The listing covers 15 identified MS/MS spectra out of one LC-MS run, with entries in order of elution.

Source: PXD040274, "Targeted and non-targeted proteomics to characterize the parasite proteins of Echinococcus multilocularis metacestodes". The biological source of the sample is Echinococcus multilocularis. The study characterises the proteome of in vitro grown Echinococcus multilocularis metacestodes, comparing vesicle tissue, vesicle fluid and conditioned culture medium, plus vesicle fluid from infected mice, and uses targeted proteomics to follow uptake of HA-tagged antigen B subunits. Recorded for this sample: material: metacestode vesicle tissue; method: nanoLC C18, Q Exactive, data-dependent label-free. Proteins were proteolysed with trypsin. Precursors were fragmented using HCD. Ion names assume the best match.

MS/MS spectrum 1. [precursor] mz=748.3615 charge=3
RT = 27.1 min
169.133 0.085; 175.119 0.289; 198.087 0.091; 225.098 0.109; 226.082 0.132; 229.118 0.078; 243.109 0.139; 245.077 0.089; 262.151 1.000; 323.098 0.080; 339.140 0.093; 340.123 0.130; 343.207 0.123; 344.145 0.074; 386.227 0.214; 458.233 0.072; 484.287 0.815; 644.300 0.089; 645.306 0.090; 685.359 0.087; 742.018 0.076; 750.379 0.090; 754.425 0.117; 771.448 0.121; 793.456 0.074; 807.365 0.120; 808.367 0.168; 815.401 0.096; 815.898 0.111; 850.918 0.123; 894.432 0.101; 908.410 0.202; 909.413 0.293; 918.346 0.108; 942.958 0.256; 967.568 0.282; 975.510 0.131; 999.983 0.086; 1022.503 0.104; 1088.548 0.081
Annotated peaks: 175.12 = y1 +R, 771.45 = y6, 386.23 = y6^2, 967.57 = y8 +PV, 484.29 = y8^2, 685.36 = y12^2, 815.40 = y14^2 +ME, 850.92 = y15^2 +A, 894.43 = y16^2 +S, 942.96 = y17^2 +P, 999.98 = y18^2 +N, 243.11 = b2 +QN, 754.43 = y6-NH3, 225.10 = b2-H2O, 226.08 = b2-NH3, 339.14 = b3-H2O, 340.12 = b3-NH3, 742.02 = precursor-NH3^3, 815.90 = y14^2 iso1
Leading candidate: QNNPSAMEAESDPVPEITRR with an M+2 precursor
Chance of being right: 90%
Molecular formula: C91H149N29O35S
Calculated mass: 2240.0492 Da
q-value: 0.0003
Neutral mass: 2242.063 Da (M+2 peak)
Order not shown by the fragments: Q1-N2, M7-E8, A9-D12, P13-V14, P15-R19

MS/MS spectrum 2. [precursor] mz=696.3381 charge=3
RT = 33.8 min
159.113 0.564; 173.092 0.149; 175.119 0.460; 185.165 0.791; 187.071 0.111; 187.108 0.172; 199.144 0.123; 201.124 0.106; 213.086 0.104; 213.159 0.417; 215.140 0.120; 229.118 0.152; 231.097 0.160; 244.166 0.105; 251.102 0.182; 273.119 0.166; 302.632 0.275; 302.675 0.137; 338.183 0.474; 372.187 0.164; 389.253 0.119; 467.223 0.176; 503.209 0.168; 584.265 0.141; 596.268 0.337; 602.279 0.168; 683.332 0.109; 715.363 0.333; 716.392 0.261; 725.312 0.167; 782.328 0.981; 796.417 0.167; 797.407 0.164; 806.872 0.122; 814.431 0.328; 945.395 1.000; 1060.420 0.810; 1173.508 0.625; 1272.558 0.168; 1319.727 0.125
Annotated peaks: 175.12 = y1 +R, 338.18 = y2 +Y, 467.22 = y3 +E, 596.27 = y4 +E, 725.31 = y5 +E, 782.33 = y6 +G, 945.40 = y7 +Y, 1060.42 = y8 +D, 1173.51 = y9 +L, 213.16 = b2 +VI, 715.36 = b7, 814.43 = b8 +V, 796.42 = b8-H2O, 797.41 = b8-NH3, 185.17 = a2, 187.07 = int(GE), 199.14 = int(VV), 201.12 = int(LD-CO), 213.09 = int(TE-H2O), 215.14 = int(IT), 229.12 = int(LD), 231.10 = int(TE), 273.12 = int(SGQ), 372.19 = int(SGQV)
Leading candidate: VITESGQVVLDYGEEEYR with an M+1 precursor
Chance of being right: 99%
Molecular formula: C91H140N22O34
Calculated mass: 2084.9902 Da
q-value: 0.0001
Neutral mass: 2085.992 Da (M+1 peak)
Order not shown by the fragments: V1-I2, T3-Q7

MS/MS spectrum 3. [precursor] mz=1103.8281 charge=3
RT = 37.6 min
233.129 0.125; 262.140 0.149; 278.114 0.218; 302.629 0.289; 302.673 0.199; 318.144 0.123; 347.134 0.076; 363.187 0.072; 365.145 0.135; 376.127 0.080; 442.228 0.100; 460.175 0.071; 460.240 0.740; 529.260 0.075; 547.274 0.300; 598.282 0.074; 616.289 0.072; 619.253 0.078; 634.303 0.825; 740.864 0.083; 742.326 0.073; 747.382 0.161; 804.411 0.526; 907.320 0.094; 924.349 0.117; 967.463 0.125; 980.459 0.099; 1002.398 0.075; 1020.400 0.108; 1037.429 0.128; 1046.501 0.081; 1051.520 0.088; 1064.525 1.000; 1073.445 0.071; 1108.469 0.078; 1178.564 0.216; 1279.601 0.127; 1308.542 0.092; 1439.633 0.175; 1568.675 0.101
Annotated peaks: 262.14 = y2 +DK, 363.19 = y3 +T, 460.24 = y4 +P, 547.27 = y5 +S, 634.30 = y6 +S, 747.38 = y7 +I, 804.41 = y8 +G, 967.46 = y9 +Y, 1064.53 = y10 +P, 1178.56 = y11 +N, 1279.60 = y12 +T, 1439.63 = y13 +C[Carbamidomethyl], 1568.68 = y14 +E, 278.11 = b2 +YN, 365.15 = b3 +S, 442.23 = y4-H2O, 529.26 = y5-H2O, 616.29 = y6-H2O, 1046.50 = y10-H2O, 347.13 = b3-H2O, 318.14 = int(PYG), 376.13 = int(C[Carbamidomethyl]TN)
Leading candidate: YNSM[Oxidation]GGDQALAEAQSSLEC[Carbamidomethyl]TNPYGISSPTDK with an M+2 precursor
Chance of being right: 85%
Molecular formula: C136H211N37O55S2
Calculated mass: 3306.4293 Da
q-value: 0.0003
Neutral mass: 3308.462 Da (M+2 peak)
Order not shown by the fragments: Y1-N2, M4-L17, D30-K31

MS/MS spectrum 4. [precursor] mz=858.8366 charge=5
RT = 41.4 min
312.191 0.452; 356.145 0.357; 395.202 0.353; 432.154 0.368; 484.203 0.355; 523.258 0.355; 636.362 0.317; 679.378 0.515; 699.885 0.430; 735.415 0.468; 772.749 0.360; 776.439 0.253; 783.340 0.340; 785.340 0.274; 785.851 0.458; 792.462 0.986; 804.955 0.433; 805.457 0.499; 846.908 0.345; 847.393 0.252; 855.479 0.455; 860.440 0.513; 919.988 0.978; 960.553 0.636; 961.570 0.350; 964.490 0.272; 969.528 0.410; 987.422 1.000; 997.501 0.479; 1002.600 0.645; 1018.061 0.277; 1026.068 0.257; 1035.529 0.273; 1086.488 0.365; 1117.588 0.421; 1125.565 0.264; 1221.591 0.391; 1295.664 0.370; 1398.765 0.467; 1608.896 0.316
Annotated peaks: 1117.59 = y9, 1398.77 = y12 +PAL, 699.89 = y12^2, 1608.90 = y14 +PL, 804.96 = y14^2, 855.48 = y15^2 +T, 960.55 = y17^2 +PI, 1018.06 = y18^2 +D, 964.49 = b8, 1035.53 = b9 +A, 1221.59 = b11 +GE, 312.19 = int(PIT), 432.15 = int(C[Carbamidomethyl]GVD), 805.46 = y14^2 iso1
Leading candidate: IFSERPYAAGELDDQIMC[Carbamidomethyl]GVDPITPLPALPKDEEMIKK with an M+3 precursor
Chance of being right: 90%
Molecular formula: C190H304N46O60S3
Calculated mass: 4286.1313 Da
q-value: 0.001
Neutral mass: 4289.147 Da (M+3 peak)
Order not shown by the fragments: I1-A8, G10-E11, L12-V20, P22-I23, P25-L26, P27-L29, P30-K38

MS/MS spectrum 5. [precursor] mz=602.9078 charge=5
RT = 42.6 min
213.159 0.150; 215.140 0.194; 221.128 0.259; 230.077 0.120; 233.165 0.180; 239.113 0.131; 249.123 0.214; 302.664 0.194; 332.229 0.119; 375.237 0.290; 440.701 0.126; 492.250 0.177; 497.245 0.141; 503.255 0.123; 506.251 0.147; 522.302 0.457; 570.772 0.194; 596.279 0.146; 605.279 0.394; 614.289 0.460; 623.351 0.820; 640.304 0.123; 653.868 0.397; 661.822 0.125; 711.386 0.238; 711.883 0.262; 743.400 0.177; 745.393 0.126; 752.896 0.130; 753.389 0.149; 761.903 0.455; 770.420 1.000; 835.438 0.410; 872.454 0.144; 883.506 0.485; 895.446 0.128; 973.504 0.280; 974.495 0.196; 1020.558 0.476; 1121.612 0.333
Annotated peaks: 375.24 = y3 +VTR, 522.30 = y4 +F, 623.35 = y5 +T, 770.42 = y6 +F, 883.51 = y7 +L, 1020.56 = y8 +H, 1121.61 = y9 +T, 653.87 = y11^2 +GK, 711.39 = y12^2 +D, 761.90 = y13^2 +T, 835.44 = y14^2 +F, 506.25 = b9^2, 570.77 = b10^2 +E, 614.29 = b11^2 +S, 753.39 = y6-NH3, 752.90 = y13-H2O^2, 440.70 = b8-H2O^2, 497.25 = b9-H2O^2, 605.28 = b11-H2O^2, 661.82 = b12-H2O^2, 215.14 = int(TL), 221.13 = int(FT-CO), 239.11 = int(TH), 249.12 = int(FT), 711.88 = y12^2 iso1
Leading candidate: HM[Oxidation]DKPTATLESLFTDGKTHLFTFVTR with an M+1 precursor
Chance of being right: 99%
Molecular formula: C135H209N35O41S
Calculated mass: 3008.5066 Da
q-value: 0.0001
Neutral mass: 3009.503 Da (M+1 peak)
Order not shown by the fragments: H1-L9, G16-K17, V24-R26

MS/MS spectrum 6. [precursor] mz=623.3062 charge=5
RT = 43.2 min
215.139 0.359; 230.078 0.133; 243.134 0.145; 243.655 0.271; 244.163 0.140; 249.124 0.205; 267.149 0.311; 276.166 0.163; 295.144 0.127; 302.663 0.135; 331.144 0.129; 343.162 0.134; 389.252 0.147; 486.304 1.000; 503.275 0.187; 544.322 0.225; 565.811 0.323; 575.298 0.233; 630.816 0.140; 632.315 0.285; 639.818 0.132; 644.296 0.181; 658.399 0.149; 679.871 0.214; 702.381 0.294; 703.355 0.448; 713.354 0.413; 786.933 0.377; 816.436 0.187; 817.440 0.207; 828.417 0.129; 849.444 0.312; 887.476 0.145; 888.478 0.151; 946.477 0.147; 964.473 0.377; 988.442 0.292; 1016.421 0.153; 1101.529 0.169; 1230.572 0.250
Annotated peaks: 276.17 = y2 +TR, 389.25 = y3 +L, 486.30 = y4 +P, 243.66 = y4^2, 702.38 = y6 +SE, 849.44 = y7 +F, 964.47 = y8 +D, 575.30 = y10^2 +GK, 639.82 = y11^2 +E, 713.35 = y12^2 +F, 215.14 = b2 +TL, 988.44 = b9, 1101.53 = b10 +I, 1230.57 = b11 +E, 630.82 = y11-H2O^2, 230.08 = int(DN), 243.13 = int(IE), 343.16 = int(IDN)
Leading candidate: TLSTEHSTMIEIDNLFEGKDFSEPLTR with an M+2 precursor
Chance of being right: 95%
Molecular formula: C135H212N34O48S
Calculated mass: 3109.4914 Da
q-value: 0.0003
Neutral mass: 3111.495 Da (M+2 peak)
Order not shown by the fragments: T1-L2, S3-M9, I12-L15, G18-K19, S22-E23, T26-R27

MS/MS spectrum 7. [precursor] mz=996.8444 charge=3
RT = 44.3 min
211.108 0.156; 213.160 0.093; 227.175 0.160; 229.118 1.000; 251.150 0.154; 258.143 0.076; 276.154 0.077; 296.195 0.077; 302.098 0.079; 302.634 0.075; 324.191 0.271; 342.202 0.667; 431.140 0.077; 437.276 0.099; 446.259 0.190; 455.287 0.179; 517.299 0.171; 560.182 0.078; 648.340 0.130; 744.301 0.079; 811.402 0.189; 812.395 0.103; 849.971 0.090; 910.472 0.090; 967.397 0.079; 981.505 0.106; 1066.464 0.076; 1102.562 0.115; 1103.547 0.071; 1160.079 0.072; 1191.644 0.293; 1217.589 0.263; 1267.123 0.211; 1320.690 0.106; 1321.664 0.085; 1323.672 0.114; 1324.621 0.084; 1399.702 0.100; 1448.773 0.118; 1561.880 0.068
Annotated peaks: 276.15 = y2 +EK, 446.26 = y4 +GL, 517.30 = y5 +A, 648.34 = y6 +M, 811.40 = y7 +Y, 910.47 = y8 +V, 981.51 = y9 +A, 1191.64 = y11 +PL, 1320.69 = y12 +E, 1448.77 = y13 +K, 1561.88 = y14 +L, 849.97 = y15^2 +H, 1102.56 = y20^2, 1160.08 = y21^2 +D, 1217.59 = y22^2 +D, 1267.12 = y23^2 +V, 1323.67 = y24^2 +L, 229.12 = b2 +EV, 342.20 = b3 +I, 455.29 = b4 +L, 258.14 = y2-H2O, 211.11 = b2-H2O, 324.19 = b3-H2O, 437.28 = b4-H2O, 213.16 = int(VI), 227.18 = int(IL), 251.15 = int(HL), 302.10 = int(DDA)
Leading candidate: EVILVDDASTMDHLKEPLAVYMAGLEK with an M+1 precursor
Chance of being right: 99%
Molecular formula: C132H215N31O43S2
Calculated mass: 2986.5031 Da
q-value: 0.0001
Neutral mass: 2987.511 Da (M+1 peak)
Order not shown by the fragments: E1-V2, A8-D12, P17-L18, G24-L25, E26-K27

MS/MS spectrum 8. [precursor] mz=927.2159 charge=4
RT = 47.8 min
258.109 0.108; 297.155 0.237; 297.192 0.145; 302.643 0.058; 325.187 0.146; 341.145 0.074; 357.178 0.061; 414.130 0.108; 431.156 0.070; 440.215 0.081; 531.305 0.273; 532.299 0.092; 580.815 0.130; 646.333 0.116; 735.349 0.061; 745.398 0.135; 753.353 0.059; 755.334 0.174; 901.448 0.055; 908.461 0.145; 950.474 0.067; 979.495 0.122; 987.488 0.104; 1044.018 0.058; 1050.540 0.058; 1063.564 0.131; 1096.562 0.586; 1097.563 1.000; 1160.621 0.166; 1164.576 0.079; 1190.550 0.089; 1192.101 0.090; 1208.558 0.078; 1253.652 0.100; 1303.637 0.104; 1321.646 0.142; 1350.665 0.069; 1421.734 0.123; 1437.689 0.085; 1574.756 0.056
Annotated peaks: 531.31 = y4, 646.33 = y5 +D, 745.40 = y6 +V, 908.46 = y7 +Y, 979.50 = y8 +A, 1050.54 = y9 +A, 1164.58 = y10 +N, 1350.67 = y11 +W, 1437.69 = y12 +S, 1574.76 = y13 +H, 987.49 = y17^2, 1044.02 = y18^2 +I, 1192.10 = y21^2 +PAQ, 753.35 = b6, 1208.56 = b11, 1321.65 = b12 +L, 901.45 = b17^2, 735.35 = b6-H2O, 1190.55 = b11-H2O, 1303.64 = b12-H2O, 297.16 = int(PAQ)
Leading candidate: EEPLFHPETGALPAQIASLQHSWNAAYVDGLWR with an M+2 precursor
Chance of being right: 99%
Molecular formula: C170H247N45O49
Calculated mass: 3702.8219 Da
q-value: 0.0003
Neutral mass: 3704.834 Da (M+2 peak)
Order not shown by the fragments: E1-H6, P7-A11, P13-Q15, S18-Q20, G30-R33

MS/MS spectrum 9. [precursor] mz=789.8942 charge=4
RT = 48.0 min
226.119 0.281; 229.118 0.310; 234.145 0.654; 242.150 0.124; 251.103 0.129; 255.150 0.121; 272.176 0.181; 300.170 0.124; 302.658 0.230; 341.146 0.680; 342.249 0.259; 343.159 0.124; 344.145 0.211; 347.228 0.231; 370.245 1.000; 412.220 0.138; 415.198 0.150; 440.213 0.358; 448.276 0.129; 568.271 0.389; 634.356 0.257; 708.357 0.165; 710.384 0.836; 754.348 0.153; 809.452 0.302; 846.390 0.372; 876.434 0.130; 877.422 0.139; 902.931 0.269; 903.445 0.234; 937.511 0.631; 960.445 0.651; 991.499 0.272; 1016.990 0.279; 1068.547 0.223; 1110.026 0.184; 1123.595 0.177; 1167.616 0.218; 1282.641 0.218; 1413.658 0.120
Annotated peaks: 234.15 = y2 +SK, 347.23 = y3 +L, 448.28 = y4 +T, 634.36 = y5 +W, 1068.55 = y8 +YRD, 1167.62 = y9 +V, 1282.64 = y10 +D, 846.39 = y13^2 +DYM, 902.93 = y14^2 +I, 960.45 = y15^2 +D, 1016.99 = y16^2 +L, 1110.03 = y17^2 +W, 370.25 = b4, 710.38 = b7 +PQD, 809.45 = b8 +V, 937.51 = b9 +Q, 1123.60 = b10 +W, 342.25 = a4, 226.12 = int(PQ), 229.12 = int(LD), 242.15 = int(AGI), 272.18 = int(WL-CO), 300.17 = int(WL), 341.15 = int(PQD), 343.16 = int(QDV), 344.15 = int(DID), 415.20 = int(WLD), 440.21 = int(PQDV), 568.27 = int(PQDVQ), 754.35 = int(PQDVQW)
Leading candidate: KAGIPQDVQWLDIDYMDVYRDWTLSK with an M+1 precursor
Chance of being right: 99%
Molecular formula: C144H215N35O43S
Calculated mass: 3154.5434 Da
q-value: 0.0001
Neutral mass: 3155.548 Da (M+1 peak)
Order not shown by the fragments: K1-I4, P5-D7, D14-M16, Y19-D21, S25-K26

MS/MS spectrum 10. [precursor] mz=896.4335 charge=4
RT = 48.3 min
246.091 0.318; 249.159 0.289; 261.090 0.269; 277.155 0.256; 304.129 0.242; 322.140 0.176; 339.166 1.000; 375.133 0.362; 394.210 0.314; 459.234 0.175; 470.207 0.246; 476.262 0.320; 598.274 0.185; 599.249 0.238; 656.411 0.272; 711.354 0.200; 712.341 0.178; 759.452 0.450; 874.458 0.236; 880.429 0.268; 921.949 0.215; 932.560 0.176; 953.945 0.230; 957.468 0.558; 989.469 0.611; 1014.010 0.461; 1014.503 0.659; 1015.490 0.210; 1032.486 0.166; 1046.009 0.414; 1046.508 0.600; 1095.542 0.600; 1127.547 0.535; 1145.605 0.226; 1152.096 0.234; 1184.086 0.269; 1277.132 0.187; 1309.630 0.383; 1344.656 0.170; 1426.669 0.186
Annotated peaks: 476.26 = y4, 759.45 = y7 +VAL, 1145.61 = y10 +RDD, 880.43 = y15^2, 953.95 = y16^2 +M[Oxidation], 989.47 = y17^2 +A, 1046.01 = y18^2 +L, 1127.55 = y19^2 +Y, 1184.09 = y20^2 +L, 1344.66 = y23^2 +ASY, 459.23 = y4-NH3, 921.95 = y16-CH4SO^2, 957.47 = y17-CH4SO^2, 1014.01 = y18-CH4SO^2, 1095.54 = y19-CH4SO^2, 339.17 = b3-NH3, 470.21 = b4-NH3, 598.27 = b5-H2O, 599.25 = b5-NH3, 711.35 = b6-H2O, 712.34 = b6-NH3, 1032.49 = b9-H2O, 1309.63 = b11-NH3, 246.09 = int(NM), 249.16 = int(LY-CO), 261.09 = int(ME), 277.16 = int(LY), 304.13 = int(YAS-H2O), 322.14 = int(YAS), 375.13 = int(NME), 1014.50 = y18-CH4SO^2 iso1, 1046.51 = y18^2 iso1
Leading candidate: QINMELYASYLYLAM[Oxidation]SQHFDRDDVALPGFR with an M+3 precursor
Chance of being right: 90%
Molecular formula: C161H239N41O48S2
Calculated mass: 3578.6963 Da
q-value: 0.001
Neutral mass: 3581.705 Da (M+3 peak)
Order not shown by the fragments: Q1-Y7, A8-Y10, S16-D20, R21-D23, V24-L26, P27-R30

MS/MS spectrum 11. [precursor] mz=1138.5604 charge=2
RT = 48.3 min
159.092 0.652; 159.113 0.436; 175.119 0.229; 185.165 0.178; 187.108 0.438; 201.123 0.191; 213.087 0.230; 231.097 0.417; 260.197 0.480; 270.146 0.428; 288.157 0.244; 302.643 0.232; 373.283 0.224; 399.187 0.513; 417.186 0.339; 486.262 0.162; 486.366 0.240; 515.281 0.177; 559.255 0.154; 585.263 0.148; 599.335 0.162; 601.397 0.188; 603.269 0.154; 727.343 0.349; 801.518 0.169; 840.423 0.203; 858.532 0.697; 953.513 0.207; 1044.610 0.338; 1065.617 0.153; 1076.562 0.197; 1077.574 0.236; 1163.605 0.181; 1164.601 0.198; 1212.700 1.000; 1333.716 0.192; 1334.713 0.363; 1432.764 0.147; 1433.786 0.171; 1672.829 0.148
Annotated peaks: 260.20 = y2 +LK, 373.28 = y3 +I, 486.37 = y4 +L, 601.40 = y5 +D, 801.52 = y7 +SL, 858.53 = y8 +G, 1044.61 = y9 +W, 1212.70 = y11 +PA, 1672.83 = y15, 187.11 = b2 +SV, 288.16 = b3 +T, 603.27 = b5 +EW, 270.15 = b3-H2O, 399.19 = b4-H2O, 585.26 = b5-H2O, 159.11 = a2, 201.12 = int(VT), 213.09 = int(TE-H2O), 231.10 = int(TE), 159.09 = imm(W)
Leading candidate: SVTEWADNC[Carbamidomethyl]PAWGSLDLILK with an M+1 precursor
Chance of being right: 99%
Molecular formula: C102H155N25O32S
Calculated mass: 2274.0991 Da
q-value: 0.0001
Neutral mass: 2275.106 Da (M+1 peak)
Order not shown by the fragments: S1-V2, E4-W5, A6-C9, P10-A11, S14-L15, L19-K20

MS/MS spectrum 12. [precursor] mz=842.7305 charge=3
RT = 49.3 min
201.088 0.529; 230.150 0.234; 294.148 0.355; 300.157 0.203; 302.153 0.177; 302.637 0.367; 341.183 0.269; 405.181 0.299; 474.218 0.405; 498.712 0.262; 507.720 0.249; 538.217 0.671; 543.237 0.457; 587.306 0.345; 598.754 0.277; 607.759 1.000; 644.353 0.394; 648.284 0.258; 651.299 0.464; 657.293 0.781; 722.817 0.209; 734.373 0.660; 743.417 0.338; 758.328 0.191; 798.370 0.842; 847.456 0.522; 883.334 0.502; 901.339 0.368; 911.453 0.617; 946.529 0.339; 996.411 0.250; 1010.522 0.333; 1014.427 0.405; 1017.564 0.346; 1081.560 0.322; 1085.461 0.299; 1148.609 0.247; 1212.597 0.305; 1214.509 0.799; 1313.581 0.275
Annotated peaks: 294.15 = y2 +M[Oxidation]K, 538.22 = y4 +DE, 651.30 = y5 +L, 798.37 = y6 +F, 911.45 = y7 +L, 1010.52 = y8 +V, 1081.56 = y9 +A, 1212.60 = y10 +M, 901.34 = b9, 1014.43 = b10 +I, 507.72 = b10^2, 1085.46 = b11 +A, 543.24 = b11^2, 1214.51 = b12 +E, 607.76 = b12^2, 1313.58 = b13 +V, 657.29 = b13^2, 722.82 = b14^2 +M, 758.33 = b15^2 +A, 230.15 = y2-CH4SO, 405.18 = y3-H2O, 474.22 = y4-CH4SO, 587.31 = y5-CH4SO, 734.37 = y6-CH4SO, 847.46 = y7-CH4SO, 946.53 = y8-CH4SO, 1017.56 = y9-CH4SO, 883.33 = b9-H2O, 996.41 = b10-H2O, 498.71 = b10-H2O^2, 598.75 = b12-H2O^2, 648.28 = b13-H2O^2, 201.09 = int(AE), 300.16 = int(AEV), 302.15 = int(VMA)
Leading candidate: SGHPTSC[Carbamidomethyl]SSIAEVMAVLFLDEM[Oxidation]K with an M+1 precursor
Chance of being right: 99%
Molecular formula: C107H173N27O37S3
Calculated mass: 2524.1648 Da
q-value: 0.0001
Neutral mass: 2525.170 Da (M+1 peak)
Order not shown by the fragments: S1-S9, D20-E21, M22-K23

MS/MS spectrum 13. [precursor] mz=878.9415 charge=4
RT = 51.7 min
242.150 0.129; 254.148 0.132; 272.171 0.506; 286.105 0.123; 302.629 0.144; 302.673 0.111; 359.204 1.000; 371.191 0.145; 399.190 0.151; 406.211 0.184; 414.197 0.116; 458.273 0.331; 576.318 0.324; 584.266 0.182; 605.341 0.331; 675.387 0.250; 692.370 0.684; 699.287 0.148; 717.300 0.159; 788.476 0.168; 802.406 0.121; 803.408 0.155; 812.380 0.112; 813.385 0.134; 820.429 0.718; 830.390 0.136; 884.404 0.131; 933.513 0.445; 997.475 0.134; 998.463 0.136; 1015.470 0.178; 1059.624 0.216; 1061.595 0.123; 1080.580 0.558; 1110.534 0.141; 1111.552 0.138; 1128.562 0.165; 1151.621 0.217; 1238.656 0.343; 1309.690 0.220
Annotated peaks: 272.17 = y2 +PR, 359.20 = y3 +S, 458.27 = y4 +V, 605.34 = y5 +F, 692.37 = y6 +S, 820.43 = y7 +Q, 933.51 = y8 +L, 1080.58 = y9 +F, 1151.62 = y10 +A, 576.32 = y10^2, 1238.66 = y11 +S, 1309.69 = y12 +A, 717.30 = b7, 830.39 = b8 +I, 1015.47 = b10 +AN, 1128.56 = b11 +I, 803.41 = y7-NH3, 286.11 = b3-H2O, 399.19 = b4-H2O, 584.27 = b6-H2O, 699.29 = b7-H2O, 812.38 = b8-H2O, 884.40 = b9-NH3, 1110.53 = b11-H2O, 242.15 = int(QL), 371.19 = int(ADIA), 414.20 = int(INAD), 813.39 = b8-H2O iso1
Leading candidate: ESSINADIANITGGAFAQLGGSGAASAFLQSFVSPR with an M+1 precursor
Chance of being right: 90%
Molecular formula: C153H239N43O52
Calculated mass: 3510.7379 Da
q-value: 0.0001
Neutral mass: 3511.737 Da (M+1 peak)
Order not shown by the fragments: E1-D7, A9-N10, T12-A24, P35-R36

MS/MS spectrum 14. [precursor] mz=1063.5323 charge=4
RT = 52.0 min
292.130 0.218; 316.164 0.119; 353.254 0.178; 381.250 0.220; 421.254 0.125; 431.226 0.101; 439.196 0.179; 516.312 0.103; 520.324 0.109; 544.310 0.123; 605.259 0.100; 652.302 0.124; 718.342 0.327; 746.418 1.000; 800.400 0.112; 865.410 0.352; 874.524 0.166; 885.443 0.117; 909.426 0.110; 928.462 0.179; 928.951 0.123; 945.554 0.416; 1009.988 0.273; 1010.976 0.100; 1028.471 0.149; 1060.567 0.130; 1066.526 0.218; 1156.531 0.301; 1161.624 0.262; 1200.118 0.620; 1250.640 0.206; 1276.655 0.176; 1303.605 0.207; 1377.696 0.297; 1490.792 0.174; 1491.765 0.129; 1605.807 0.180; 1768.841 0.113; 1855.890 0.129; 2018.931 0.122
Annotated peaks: 421.25 = y3 +VFR, 520.32 = y4 +V, 746.42 = y6 +PE, 874.52 = y7 +K, 945.55 = y8 +A, 1060.57 = y9 +D, 1161.62 = y10 +T, 1276.66 = y11 +D, 1377.70 = y12 +T, 1490.79 = y13 +L, 1605.81 = y14 +D, 1768.84 = y15 +Y, 1855.89 = y16 +S, 928.46 = y16^2, 2018.93 = y17 +Y, 1009.99 = y17^2, 1066.53 = y18^2 +I, 1200.12 = y21^2 +PGI, 800.40 = y21^3, 1250.64 = y22^2 +T, 605.26 = b5, 718.34 = b6 +I, 865.41 = b7 +F, 1028.47 = b8 +Y, 1156.53 = b9 +Q, 1303.61 = b10 +F, 652.30 = b10^2, 292.13 = int(YQ), 381.25 = int(PGII), 439.20 = int(FYQ), 544.31 = int(PGIIY)
Leading candidate: KEDTMIFYQFVSFLTPGIIYSYDLTDTDAKPEVVFR with an M+2 precursor
Chance of being right: 99%
Molecular formula: C199H294N42O59S
Calculated mass: 4248.1017 Da
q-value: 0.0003
Neutral mass: 4250.100 Da (M+2 peak)
Order not shown by the fragments: K1-M5, V11-L14, P16-I18, P31-E32, V34-R36

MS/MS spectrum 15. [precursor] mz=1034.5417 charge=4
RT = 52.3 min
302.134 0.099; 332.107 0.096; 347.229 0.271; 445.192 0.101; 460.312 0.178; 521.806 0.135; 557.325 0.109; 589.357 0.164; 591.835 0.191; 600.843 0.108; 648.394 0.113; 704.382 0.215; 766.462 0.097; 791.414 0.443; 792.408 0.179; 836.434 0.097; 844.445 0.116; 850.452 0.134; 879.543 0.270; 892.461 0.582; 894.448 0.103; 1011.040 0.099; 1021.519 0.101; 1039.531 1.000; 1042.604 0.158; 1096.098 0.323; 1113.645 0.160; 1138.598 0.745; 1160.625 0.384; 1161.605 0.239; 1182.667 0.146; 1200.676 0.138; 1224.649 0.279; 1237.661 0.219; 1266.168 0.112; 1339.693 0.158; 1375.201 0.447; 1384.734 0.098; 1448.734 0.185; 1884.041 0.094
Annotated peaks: 347.23 = y3 +LSK, 460.31 = y4 +L, 589.36 = y5 +E, 704.38 = y6 +D, 791.41 = y7 +S, 892.46 = y8 +T, 1039.53 = y9 +F, 1138.60 = y10 +V, 1237.66 = y11 +V, 1384.73 = y12 +F, 766.46 = b7, 879.54 = b8 +L, 1042.60 = b9 +Y, 521.81 = b9^2, 1113.65 = b10 +A, 557.33 = b10^2, 1200.68 = b11 +S, 600.84 = b11^2, 836.43 = b16^2, 1884.04 = b18 +IV, 1011.04 = b19^2 +H, 1096.10 = b21^2 +GL, 1160.63 = b22^2 +E, 1224.65 = b23^2 +Q, 850.45 = b24^3 +T, 1339.69 = b25^2 +E, 1375.20 = b26^2 +A, 1448.73 = b27^2 +F, 1021.52 = y9-H2O, 1182.67 = b11-H2O, 591.84 = b11-H2O^2, 792.41 = b15-NH3^2, 1266.17 = b24-H2O^2, 302.13 = int(TEA), 332.11 = int(SDE), 445.19 = int(SDEL)
Leading candidate: INRPIATLYASLGDDAIVHGLEQTEAFVVFTSDELLSK with an M+2 precursor
Chance of being right: 99%
Molecular formula: C186H294N46O60
Calculated mass: 4132.1368 Da
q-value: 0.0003
Neutral mass: 4134.138 Da (M+2 peak)
Order not shown by the fragments: I1-T7, L12-A16, I17-V18, G20-L21, L36-K38